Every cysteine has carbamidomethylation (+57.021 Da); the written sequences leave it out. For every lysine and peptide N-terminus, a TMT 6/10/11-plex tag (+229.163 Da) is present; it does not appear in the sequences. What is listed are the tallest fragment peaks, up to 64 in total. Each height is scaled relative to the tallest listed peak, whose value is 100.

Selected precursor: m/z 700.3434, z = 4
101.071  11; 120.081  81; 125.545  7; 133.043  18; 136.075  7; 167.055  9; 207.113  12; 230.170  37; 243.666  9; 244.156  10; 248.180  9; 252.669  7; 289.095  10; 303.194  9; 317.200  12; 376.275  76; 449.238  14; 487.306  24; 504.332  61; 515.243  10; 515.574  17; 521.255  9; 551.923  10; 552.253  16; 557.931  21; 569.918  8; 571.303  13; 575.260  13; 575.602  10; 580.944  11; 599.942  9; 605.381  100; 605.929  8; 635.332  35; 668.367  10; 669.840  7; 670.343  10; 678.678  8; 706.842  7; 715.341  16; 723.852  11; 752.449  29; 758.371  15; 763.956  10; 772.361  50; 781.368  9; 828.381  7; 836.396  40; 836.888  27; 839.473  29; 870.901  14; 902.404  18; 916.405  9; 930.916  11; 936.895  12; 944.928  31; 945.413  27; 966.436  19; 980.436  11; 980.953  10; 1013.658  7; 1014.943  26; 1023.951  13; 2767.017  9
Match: SHTGERPFQCNQCGASFTQK
Confidence in the match: 99%
Modified residues: only the fixed ones
Monoisotopic mass: 2797.3430 Da
Share of listed intensity explained: 67%
Cleavages seen: 14 of 19
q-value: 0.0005
Observed mass: 2797.344 Da
Peak labels: 376.275: y1, 504.332: y2, 252.669: y2^2+, 605.381: y3, 303.194: y3^2+, 752.449: y4, 839.473: y5, 317.200: b1, 449.238: b6^2+, 571.303: b8^2+, 635.332: b9^2+, 715.341: b10^2+, 772.361: b11^2+, 515.243: b11^3+, 836.396: b12^2+, 557.931: b12^3+, 916.405: b13^2+, 944.928: b14^2+, 980.436: b15^2+, 1023.951: b16^2+, 487.306: y2-17, 244.156: y2-17^2+, 1014.943: b16-18^2+, 289.095: internal-QC, 101.071: Q immonium, 120.081: F immonium, 133.043: C(cam) immonium, 230.170: tag ion, 515.574: b11^3+ iso1

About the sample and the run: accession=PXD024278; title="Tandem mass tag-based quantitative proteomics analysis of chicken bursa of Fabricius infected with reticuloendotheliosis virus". Sample from Gallus gallus. Recorded for this sample: strain: specific-pathogen-free chicken; material: bursa of Fabricius; fraction: 8. Proteins were digested with trypsin. The instrument was Q Exactive Plus, and the fragmentation method was HCD.